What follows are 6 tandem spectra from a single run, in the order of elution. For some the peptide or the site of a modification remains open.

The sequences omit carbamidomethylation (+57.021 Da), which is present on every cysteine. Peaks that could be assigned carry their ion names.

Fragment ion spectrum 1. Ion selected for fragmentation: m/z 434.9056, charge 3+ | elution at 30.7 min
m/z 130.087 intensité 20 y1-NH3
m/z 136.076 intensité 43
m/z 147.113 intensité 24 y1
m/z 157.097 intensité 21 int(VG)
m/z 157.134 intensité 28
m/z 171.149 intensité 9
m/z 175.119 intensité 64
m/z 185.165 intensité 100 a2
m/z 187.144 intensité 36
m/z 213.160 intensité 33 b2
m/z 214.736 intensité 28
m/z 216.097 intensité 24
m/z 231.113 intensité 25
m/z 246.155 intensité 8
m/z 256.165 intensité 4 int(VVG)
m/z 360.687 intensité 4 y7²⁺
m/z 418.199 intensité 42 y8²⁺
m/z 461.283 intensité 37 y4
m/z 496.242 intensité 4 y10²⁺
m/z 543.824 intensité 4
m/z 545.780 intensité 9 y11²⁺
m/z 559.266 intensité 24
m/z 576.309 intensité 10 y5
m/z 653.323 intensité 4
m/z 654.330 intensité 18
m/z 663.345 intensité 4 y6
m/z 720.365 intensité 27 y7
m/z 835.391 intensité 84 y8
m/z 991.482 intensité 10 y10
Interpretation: IVVGVDGSDSARK (prob. 99%)
Mods: none | Precursor mass error: +0.8 ppm | Explained intensity: 58% | Bond coverage: 8 of 12 | Measured neutral mass: 1301.695 Da

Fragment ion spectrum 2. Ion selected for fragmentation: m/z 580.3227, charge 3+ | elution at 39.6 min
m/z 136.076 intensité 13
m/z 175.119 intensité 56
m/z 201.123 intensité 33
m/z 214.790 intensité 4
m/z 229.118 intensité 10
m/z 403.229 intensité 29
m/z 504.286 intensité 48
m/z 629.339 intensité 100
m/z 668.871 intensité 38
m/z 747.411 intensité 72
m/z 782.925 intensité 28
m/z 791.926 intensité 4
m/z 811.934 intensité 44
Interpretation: none found
Measured neutral mass: 1737.946 Da

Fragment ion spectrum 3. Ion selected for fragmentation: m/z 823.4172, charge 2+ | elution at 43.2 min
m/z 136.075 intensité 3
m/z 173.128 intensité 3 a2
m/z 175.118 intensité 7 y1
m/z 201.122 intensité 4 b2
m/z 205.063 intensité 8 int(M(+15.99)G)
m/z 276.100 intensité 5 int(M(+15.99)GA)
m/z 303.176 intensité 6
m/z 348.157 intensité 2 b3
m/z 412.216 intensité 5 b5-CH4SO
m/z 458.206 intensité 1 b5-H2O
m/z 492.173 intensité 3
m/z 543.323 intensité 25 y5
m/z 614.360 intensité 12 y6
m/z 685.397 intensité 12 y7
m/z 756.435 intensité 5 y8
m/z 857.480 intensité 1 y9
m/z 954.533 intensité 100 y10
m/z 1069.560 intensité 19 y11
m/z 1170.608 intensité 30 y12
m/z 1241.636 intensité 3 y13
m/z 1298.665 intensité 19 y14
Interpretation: SLM(+15.99)GATDPTAAAPGTIR (prob. 99%)
Mods: oxidation on M3 | Precursor mass error: +3.5 ppm | Explained intensity: 96% | Bond coverage: 12 of 16 | Measured neutral mass: 1644.820 Da

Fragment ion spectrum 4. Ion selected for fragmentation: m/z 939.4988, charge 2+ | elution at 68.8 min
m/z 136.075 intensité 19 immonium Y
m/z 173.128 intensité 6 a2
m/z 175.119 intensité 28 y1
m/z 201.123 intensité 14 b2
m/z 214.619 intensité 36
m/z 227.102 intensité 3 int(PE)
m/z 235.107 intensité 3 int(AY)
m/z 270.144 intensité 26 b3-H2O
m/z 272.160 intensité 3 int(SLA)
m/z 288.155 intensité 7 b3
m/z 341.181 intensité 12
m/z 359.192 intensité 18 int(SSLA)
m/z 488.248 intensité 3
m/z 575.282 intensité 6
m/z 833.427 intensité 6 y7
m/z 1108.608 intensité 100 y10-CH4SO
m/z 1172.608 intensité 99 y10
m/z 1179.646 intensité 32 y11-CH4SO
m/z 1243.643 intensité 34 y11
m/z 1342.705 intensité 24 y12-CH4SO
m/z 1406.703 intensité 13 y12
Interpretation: ISSLAYAPEIAQAM(+15.99)LQR (prob. 85%); ISSALYAPEIAQAM(+15.99)LQR (prob. 5%)
Mods: oxidation on M14 | Precursor mass error: +6.0 ppm | Explained intensity: 88% | Bond coverage: 7 of 16 | Measured neutral mass: 1876.983 Da

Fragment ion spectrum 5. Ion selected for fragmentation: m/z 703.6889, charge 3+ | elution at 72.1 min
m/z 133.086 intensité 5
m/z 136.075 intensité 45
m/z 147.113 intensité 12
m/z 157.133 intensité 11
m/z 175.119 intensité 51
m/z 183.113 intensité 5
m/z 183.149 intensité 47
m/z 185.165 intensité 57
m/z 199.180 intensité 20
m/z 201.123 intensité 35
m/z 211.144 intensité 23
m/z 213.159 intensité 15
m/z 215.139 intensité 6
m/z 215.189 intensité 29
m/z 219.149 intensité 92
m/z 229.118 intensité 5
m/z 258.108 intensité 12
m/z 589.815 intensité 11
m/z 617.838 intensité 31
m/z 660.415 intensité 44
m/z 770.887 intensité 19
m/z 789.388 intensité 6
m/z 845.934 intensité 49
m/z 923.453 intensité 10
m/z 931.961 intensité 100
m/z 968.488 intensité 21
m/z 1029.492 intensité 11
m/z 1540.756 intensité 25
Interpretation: no confident match
Measured neutral mass: 2108.045 Da

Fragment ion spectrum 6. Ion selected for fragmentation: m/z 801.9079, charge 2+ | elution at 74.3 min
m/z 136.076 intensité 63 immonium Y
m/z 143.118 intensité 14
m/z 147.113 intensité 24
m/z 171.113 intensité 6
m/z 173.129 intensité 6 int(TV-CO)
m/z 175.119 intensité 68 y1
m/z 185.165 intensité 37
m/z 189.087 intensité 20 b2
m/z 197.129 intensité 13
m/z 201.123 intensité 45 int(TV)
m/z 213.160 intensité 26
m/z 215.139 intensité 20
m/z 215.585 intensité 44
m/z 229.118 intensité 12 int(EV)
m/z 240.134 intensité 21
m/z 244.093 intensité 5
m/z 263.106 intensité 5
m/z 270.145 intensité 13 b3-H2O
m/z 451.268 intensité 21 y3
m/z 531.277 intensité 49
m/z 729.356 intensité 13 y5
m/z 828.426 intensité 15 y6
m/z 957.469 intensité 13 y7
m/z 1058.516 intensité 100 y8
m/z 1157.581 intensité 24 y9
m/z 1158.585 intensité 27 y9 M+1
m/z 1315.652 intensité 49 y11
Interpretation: STVGTVTEVYDYLR (prob. 99%)
Mods: none | Precursor mass error: +4.7 ppm | Explained intensity: 65% | Bond coverage: 9 of 13 | Measured neutral mass: 1601.801 Da

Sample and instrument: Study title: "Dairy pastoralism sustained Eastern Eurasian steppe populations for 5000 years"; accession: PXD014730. Dental calculus demineralized, proteins extracted with a modified SP3 protocol, digested and analysed by LC-MS/MS on a Thermo Q Exactive. The sample: organism: Homo sapiens (ancient); material: dental calculus; extract: demineralized, SP3 protein extraction. Protein cleavage by trypsin. The instrument in this experiment was Q Exactive.